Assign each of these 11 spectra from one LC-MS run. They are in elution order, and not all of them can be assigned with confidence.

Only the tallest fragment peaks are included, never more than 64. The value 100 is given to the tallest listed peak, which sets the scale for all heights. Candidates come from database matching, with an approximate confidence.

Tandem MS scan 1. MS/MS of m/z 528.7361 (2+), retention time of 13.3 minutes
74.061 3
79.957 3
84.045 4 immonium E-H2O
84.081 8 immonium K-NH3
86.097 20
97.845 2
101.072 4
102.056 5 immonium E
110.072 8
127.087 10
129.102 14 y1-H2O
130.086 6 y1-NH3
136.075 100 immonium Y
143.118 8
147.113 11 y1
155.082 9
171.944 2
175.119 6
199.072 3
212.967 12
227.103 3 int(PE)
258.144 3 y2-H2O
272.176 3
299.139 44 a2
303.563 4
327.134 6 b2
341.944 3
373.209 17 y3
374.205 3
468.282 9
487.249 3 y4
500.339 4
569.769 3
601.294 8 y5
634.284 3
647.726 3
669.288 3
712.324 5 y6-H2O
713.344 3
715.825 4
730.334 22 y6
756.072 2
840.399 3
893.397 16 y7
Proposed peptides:
#1 YYENNPEK (near certain)
Modifications: none
Precursor mass error: +1.6 ppm
Matched intensity: 66%
Order taken from the database: P6-E7

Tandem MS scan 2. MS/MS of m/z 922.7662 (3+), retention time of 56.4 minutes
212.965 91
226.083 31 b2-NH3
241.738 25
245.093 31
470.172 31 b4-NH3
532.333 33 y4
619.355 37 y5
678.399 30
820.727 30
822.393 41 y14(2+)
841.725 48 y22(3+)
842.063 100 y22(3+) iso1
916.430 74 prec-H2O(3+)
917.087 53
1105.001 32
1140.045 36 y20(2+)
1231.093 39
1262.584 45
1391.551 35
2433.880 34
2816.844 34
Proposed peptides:
#1 QNPM(ox)ANYTSVANEHMNQSISPFIR picked at isotope +1 (toss-up)

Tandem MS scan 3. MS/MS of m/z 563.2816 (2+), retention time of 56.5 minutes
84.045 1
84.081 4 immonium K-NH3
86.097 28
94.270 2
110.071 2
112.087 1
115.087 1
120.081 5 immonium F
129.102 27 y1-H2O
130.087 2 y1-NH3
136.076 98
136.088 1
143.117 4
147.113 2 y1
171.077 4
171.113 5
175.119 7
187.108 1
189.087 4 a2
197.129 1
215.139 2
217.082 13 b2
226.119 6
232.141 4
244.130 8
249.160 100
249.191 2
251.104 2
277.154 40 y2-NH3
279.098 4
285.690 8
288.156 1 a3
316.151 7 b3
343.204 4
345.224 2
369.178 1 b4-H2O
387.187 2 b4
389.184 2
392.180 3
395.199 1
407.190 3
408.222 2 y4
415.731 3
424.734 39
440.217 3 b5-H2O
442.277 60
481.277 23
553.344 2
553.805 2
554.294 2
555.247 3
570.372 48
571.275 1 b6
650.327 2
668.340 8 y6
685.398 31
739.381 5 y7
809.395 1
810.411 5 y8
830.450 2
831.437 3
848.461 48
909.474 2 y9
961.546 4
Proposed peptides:
#1 TDVAAP(ox)FGGFK (toss-up)

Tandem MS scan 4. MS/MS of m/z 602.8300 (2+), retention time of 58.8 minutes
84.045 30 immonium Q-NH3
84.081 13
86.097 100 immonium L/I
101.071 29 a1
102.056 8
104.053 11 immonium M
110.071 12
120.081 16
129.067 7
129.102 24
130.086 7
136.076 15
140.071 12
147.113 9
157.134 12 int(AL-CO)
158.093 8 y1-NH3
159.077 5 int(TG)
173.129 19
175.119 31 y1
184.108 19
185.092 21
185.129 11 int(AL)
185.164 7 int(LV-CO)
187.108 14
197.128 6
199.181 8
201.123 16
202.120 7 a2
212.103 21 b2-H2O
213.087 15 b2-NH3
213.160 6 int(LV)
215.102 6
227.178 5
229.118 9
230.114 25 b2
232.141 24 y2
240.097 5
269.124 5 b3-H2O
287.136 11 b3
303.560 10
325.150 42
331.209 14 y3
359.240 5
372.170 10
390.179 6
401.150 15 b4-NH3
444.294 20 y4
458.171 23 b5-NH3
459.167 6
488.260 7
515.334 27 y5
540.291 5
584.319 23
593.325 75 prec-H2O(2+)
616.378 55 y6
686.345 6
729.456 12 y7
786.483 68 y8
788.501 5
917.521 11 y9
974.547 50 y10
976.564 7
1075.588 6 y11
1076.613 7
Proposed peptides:
#1 QTGMGLTALVGR picked at isotope +1 (near certain)
Modifications: none
Matched intensity: 65%
Order taken from the database: none

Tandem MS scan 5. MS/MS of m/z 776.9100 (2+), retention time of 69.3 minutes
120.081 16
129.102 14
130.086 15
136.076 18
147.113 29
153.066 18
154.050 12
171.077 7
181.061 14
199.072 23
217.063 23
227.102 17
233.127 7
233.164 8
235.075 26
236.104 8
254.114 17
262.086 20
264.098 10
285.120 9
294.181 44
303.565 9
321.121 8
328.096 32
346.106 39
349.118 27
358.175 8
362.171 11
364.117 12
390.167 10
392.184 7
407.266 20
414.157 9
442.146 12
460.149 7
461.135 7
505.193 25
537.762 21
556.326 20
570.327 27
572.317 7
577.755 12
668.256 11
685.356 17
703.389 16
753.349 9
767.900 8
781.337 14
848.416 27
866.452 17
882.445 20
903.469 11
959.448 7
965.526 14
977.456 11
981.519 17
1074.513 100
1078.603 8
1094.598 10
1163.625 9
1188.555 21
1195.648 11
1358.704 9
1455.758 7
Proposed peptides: none found

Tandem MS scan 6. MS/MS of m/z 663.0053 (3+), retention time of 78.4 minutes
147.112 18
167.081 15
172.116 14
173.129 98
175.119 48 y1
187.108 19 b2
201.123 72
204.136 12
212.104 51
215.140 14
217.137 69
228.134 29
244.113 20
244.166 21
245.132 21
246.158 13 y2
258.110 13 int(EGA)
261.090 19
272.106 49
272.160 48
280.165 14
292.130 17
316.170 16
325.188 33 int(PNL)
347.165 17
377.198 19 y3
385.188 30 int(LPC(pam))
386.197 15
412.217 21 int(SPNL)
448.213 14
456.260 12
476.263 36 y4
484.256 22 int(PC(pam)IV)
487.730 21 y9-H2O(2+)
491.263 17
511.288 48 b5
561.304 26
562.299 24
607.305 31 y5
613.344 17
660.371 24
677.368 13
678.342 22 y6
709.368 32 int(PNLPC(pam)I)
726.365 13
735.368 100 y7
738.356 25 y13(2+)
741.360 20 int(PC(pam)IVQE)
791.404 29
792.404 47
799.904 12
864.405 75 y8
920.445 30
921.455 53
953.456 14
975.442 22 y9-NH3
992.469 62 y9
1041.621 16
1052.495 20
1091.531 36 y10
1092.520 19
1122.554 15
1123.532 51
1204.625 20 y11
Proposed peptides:
#1 VSPNLPC(pam)IVQEGAMVMAR picked at isotope +1 (near certain)
Modifications: propionamide on C7
Matched intensity: 41%
Order taken from the database: V1-S2, P3-L5, P6-C7

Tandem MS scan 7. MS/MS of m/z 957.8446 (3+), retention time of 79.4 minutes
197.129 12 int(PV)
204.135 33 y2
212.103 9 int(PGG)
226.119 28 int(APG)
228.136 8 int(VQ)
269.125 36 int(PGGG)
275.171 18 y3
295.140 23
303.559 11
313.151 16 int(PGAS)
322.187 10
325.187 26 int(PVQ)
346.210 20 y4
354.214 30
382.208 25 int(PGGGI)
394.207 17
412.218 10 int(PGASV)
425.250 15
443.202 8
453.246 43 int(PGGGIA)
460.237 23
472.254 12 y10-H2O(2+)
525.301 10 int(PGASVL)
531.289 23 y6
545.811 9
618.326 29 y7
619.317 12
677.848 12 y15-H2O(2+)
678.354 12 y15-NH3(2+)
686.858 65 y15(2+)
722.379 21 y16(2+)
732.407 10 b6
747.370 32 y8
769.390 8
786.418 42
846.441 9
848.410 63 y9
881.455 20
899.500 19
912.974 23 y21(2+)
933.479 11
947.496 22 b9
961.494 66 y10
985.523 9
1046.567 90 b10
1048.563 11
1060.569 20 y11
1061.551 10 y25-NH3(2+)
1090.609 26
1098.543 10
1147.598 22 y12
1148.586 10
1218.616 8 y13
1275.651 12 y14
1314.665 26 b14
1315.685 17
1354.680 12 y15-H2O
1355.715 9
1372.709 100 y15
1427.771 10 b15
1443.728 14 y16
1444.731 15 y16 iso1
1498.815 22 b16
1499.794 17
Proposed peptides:
#1 LFPVQFSGAVPGGGIAPGASVLTESGQAAGK picked at isotope +1 (near certain)
Modifications: none
Matched intensity: 74%
Order taken from the database: L1-F6, S7-A9, P11-G14, G26-Q27, G30-K31

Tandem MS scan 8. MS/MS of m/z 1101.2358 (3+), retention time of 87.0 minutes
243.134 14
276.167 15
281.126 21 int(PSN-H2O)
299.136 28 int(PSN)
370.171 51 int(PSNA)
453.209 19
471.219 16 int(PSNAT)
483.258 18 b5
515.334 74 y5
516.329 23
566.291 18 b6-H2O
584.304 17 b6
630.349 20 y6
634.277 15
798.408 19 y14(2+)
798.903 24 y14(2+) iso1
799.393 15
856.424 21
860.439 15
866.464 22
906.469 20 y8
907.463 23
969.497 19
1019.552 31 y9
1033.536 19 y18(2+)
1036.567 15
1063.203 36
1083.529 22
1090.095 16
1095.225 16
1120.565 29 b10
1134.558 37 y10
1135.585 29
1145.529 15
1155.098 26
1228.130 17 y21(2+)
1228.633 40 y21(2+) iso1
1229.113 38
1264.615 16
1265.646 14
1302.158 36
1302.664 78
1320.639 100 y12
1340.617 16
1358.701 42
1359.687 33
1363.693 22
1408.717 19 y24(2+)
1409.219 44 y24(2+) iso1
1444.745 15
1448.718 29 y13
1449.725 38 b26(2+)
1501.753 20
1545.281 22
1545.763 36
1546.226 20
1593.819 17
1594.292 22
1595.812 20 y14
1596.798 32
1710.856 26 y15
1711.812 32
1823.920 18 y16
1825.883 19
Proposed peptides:
#1 IPSNATLFFEIELLDFKGEDLFEDGGIIR picked at isotope +3 (near certain)
Modifications: none
Matched intensity: 47%
Order taken from the database: I1-A5, L7-F8, F9-E10, E12-L13, G18-E19, F22-E23, I27-R29

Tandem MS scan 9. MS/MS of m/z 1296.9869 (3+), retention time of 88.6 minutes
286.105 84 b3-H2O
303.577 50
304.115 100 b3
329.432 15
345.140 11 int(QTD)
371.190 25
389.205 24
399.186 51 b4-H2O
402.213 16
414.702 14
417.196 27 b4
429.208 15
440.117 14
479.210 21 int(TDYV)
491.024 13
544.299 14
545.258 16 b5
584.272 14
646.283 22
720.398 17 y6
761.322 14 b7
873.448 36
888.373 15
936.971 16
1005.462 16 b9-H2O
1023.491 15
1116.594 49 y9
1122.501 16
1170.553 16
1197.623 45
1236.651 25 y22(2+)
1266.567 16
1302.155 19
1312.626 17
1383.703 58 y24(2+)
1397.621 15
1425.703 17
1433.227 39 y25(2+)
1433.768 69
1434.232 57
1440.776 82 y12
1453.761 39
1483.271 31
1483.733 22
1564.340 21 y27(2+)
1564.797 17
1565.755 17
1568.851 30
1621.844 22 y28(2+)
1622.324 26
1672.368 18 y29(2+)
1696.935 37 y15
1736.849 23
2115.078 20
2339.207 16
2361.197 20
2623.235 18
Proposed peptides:
#1 SDTIQTDYVVYMDELASFIGAKPNIPWLFLTDPK picked at isotope +1 (very likely)
Modifications: none
Matched intensity: 45%
Order taken from the database: S1-T3, Y8-V9, Y11-M12, D13-I19, G20-K22, P23-I25, P26-L28, F29-K34

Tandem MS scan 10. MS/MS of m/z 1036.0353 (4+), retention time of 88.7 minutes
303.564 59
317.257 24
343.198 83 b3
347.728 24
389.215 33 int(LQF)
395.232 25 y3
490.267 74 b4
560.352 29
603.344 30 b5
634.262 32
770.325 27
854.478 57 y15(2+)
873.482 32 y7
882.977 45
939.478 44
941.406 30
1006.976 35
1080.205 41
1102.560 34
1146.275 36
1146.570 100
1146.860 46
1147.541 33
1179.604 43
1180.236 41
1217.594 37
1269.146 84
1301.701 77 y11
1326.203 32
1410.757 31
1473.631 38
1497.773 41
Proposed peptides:
#1 TLQFIVAEDGAC(pam)GLIYEHAAAEGPPIVSLLDHVIEFTK picked at isotope +3 (toss-up)

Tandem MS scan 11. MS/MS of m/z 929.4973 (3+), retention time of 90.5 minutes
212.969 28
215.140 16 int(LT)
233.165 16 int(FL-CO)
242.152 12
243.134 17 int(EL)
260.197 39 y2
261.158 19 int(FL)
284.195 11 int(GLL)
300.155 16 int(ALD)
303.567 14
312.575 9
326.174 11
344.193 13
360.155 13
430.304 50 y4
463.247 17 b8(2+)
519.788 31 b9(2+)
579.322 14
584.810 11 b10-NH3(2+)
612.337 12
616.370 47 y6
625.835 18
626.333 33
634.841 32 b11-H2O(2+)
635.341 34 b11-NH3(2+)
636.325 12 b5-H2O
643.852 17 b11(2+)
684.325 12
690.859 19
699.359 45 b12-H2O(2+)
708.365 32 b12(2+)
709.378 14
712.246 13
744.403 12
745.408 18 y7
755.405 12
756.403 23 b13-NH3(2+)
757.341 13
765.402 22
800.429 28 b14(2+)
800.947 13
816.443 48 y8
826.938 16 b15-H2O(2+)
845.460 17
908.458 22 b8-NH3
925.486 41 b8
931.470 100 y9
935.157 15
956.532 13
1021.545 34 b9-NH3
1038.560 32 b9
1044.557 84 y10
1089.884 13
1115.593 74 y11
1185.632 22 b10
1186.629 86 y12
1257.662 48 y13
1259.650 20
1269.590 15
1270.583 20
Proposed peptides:
#1 QQHFLTGLLFTELAAALDAEGEGIIK picked at isotope +1 (near certain)
Modifications: none
Matched intensity: 73%
Order taken from the database: Q1-L8, G21-E22, G23-I24, I25-K26

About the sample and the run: The sample originates from Bos taurus. Conditions of this sample: strain: German Holstein; material: kidney cortex and medulla; medium: total mixed ration, 15% crude protein. Enzyme used for proteolysis: trypsin. Measurements were performed with Q Exactive HF as the instrument.